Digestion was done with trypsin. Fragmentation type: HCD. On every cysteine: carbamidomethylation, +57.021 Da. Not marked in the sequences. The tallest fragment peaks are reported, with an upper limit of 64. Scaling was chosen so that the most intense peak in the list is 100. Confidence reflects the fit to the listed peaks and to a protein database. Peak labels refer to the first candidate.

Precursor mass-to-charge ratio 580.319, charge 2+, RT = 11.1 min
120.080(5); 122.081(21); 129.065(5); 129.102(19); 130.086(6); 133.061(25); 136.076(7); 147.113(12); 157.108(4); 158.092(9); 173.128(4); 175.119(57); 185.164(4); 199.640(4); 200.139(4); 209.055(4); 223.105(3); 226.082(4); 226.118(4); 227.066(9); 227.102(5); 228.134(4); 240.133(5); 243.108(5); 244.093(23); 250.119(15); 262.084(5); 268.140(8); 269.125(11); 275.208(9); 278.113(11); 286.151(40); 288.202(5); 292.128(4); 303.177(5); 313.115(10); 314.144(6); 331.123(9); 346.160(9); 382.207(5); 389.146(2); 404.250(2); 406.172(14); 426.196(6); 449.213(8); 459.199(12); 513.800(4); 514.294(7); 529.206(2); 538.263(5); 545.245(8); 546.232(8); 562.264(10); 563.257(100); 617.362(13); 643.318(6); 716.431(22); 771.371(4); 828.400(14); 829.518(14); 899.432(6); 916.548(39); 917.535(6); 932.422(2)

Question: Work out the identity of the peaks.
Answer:
147.113,y1
275.208,y2
404.250,y3
617.362,y5
716.431,y6
829.518,y7
916.548,y8
244.093,b2
331.123,b3
129.102,y1-H2O
130.086,y1-NH3
513.800,y9-H2O^2+
514.294,y9-NH3^2+
226.082,b2-H2O
227.066,b2-NH3
313.115,b3-H2O
426.196,b4-H2O

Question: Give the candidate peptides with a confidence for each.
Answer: DQSLVNVEKK
Confidence in the match: very high, 99%

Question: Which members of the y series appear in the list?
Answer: y1, y2, y3, y5, y6, y7 and y8.

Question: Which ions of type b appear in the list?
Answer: b2 and b3.

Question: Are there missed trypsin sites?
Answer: The enzyme failed to cut after K9, giving a count of 1.